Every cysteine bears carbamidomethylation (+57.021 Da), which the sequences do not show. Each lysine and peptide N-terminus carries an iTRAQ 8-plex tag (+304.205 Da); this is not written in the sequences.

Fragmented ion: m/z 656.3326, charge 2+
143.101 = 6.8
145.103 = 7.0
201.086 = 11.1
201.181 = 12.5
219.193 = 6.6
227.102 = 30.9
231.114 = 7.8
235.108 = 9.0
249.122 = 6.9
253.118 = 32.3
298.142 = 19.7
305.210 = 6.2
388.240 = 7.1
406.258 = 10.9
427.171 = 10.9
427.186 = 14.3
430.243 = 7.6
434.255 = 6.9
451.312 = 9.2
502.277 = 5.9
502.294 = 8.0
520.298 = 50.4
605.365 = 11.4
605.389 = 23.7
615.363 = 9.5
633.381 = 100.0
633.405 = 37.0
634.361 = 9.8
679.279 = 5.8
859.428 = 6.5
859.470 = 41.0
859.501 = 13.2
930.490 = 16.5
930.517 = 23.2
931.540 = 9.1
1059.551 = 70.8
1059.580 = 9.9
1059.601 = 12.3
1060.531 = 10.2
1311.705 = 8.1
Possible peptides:
- TNLPEAEFS: 0.99
Modified residues: only the fixed ones; Precursor error: -11.8 ppm; Bond coverage: 6 of 8; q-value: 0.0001; Residues whose order the peaks leave open: P4-E5, F8-S9
Peaks accounted for:
201.086 → internal EA
227.102 → internal PE
235.108 → y2-18
253.118 → y2
305.210 → intact tag
406.258 → b1
502.294 → b2-18
520.298 → b2
605.389 → a3
615.363 → b3-18
633.381 → b3
679.279 → y6
859.470 → b5
930.517 → b6
1059.551 → b7

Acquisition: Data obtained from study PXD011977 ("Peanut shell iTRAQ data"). This sample is of Arachis hypogaea origin. Conditions of this sample: run type: fraction series; material: shell; extract: high-pH reversed-phase peptide fraction; itraq channels: mixed treatment conditions. The digesting enzyme was trypsin. The peptides were measured on TripleTOF 5600.